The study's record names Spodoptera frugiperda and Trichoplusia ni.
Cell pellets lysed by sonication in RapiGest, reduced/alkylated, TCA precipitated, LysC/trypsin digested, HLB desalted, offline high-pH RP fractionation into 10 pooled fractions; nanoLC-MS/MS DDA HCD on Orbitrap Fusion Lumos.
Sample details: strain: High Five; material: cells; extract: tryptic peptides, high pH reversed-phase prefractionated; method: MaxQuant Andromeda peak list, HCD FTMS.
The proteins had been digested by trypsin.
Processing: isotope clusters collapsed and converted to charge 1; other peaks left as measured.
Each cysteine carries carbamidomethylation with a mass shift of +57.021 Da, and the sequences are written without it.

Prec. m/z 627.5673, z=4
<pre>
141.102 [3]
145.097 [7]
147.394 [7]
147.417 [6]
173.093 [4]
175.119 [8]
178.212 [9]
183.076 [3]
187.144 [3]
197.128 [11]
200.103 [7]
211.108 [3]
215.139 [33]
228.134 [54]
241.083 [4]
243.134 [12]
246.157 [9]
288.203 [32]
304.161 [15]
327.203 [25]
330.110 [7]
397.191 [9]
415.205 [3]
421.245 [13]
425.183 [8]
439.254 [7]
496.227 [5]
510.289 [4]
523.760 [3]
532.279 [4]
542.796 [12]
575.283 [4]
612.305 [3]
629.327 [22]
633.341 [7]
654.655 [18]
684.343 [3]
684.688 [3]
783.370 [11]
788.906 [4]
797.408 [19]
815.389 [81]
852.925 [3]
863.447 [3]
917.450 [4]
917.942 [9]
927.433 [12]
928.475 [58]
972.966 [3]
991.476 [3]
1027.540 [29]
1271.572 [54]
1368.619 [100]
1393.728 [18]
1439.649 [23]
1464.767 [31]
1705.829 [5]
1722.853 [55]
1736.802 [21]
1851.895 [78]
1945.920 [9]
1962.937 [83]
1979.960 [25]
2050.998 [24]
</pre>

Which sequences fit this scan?
ELLTAQEEEAQNLRDINHDLR - 0.99

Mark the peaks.
- y16-NH3, 1962.937
- y15, 1851.895
- y14, 1722.853
- a2, 215.139
- y2, 288.203
- y12, 1464.767
- y16, 1979.960
- y17, 2050.998
- y13++, 797.408
- y11, 1393.728
- b2, 243.134
- y15-NH3++, 917.942
- y1, 175.119
- y10++, 633.341
- b4-H2O, 439.254
- y14-NH3, 1705.829
- y15-H2O++, 917.450
- b5-H2O, 510.289
- y14-H2O++, 852.925
- y17+++, 684.343

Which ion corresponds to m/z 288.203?
Assignment for m/z 288.203: y2, i.e. the last 2 residues (LR), charge 1+.